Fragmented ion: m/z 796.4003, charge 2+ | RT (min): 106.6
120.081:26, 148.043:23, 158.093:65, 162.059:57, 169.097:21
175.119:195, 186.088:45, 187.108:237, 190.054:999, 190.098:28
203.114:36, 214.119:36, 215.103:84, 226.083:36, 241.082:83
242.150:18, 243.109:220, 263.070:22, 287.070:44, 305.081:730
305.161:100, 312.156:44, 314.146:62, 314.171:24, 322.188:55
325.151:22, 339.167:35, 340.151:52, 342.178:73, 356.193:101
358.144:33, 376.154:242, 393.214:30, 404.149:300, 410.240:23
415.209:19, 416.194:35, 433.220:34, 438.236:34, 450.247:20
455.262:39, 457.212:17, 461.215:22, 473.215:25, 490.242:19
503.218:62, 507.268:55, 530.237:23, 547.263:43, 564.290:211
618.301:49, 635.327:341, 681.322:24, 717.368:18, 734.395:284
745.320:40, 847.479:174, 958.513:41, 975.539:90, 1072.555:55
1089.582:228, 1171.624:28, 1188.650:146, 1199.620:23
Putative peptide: (ac)-M(ox)DVVNQLVAGGQFR (99%)
Modified residues: acetylation on the N-terminus and oxidation on M1
Calculated monoisotopic mass: 1590.7824 Da
Precursor error: +2.3 ppm
Bonds covered: 13 of 13
Observed mass: 1590.786 Da
Fragment annotation: 190.054 (b1) | 305.081 (b2) | 635.327 (y6) | 404.149 (b3) | 734.395 (y7) | 376.154 (a3) | 187.108 (int DV-CO) | 1089.582 (y10) | 243.109 (int NQ) | 564.290 (y5) | 175.119 (y1) | 847.479 (y8) | 1188.650 (y11) | 356.193 (int NQL) | 305.161 (y2-NH3) | 975.539 (y9) | 215.103 (int DV) | 241.082 (b2-CH4SO) | 342.178 (int VNQ) | 158.093 (y1-NH3) | 503.218 (b4) | 314.146 (int AGGQ) | 162.059 (a1) | 1072.555 (y10-NH3) | 322.188 (y2) | 507.268 (y4) | 340.151 (b3-CH4SO) | 618.301 (y6-NH3) | 186.088 (int GQ) | 287.070 (b2-H2O) | 547.263 (y5-NH3) | 958.513 (y9-NH3) | 745.320 (b6) | 455.262 (int VNQL) | 214.119 (int VN) | 433.220 (y3-NH3) | 1171.624 (y11-NH3) | 120.081 (Imm-F) | 314.171 (int DVV) | 681.322 (b6-CH4SO) | 450.247 (y3) | 490.242 (y4-NH3) | 242.150 (int QL) | 717.368 (y7-NH3)

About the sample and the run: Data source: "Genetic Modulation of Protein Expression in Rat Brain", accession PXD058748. The sample under study is from Rattus norvegicus. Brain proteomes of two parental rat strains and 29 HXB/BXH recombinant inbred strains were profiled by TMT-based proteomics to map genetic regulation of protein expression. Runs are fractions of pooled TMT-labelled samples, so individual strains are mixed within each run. Recorded for this sample: material: whole brain. Cleaved with trypsin. Fragmentation was carried out by HCD, with Orbitrap Fusion as the instrument.